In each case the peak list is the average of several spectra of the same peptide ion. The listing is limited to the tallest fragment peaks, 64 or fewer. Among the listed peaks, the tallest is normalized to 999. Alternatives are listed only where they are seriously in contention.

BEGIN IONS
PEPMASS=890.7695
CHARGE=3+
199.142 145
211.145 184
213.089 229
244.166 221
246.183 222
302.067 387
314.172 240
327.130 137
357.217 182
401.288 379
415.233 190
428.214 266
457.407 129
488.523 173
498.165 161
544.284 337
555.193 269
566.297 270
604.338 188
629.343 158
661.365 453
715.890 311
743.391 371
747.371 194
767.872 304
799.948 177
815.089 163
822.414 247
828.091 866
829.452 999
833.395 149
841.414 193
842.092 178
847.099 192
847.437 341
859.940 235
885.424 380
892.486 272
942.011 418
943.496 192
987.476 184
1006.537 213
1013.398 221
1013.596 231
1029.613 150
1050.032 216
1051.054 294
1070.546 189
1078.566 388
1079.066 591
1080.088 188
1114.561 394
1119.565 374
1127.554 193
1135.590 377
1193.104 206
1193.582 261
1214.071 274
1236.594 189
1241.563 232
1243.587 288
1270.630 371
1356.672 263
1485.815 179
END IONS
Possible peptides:
* MGPDNGSEVWLKLEGNNPAGSVKDR: 0.70
* MGPN[Deamidated]NGSEVWLKLEGNNPAGSVKDR: 0.15
* MGPNN[Deamidated]GSEVWLKLEGNNPAGSVKDR: 0.05
Assignments (first sequence): {"int PDN": 327.130, "y8++": 415.233, "b5-NH3": 498.165, "b6-NH3": 555.193, "y5": 604.338, "y6": 661.365, "y23+++": 828.091, "y8": 829.452, "y24+++": 847.099, "y24+++ 13C": 847.437, "y16++": 892.486, "y17++": 942.011, "y9": 943.496, "y18++": 1006.537, "y19++": 1050.032, "y20++": 1078.566, "y20++ 13C": 1079.066, "y11": 1114.561, "y21++": 1135.590, "y22++": 1193.104, "y12": 1243.587, "y13": 1356.672}

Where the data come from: Sample origin: Escherichia coli. MS2 fragmentation method: HCD.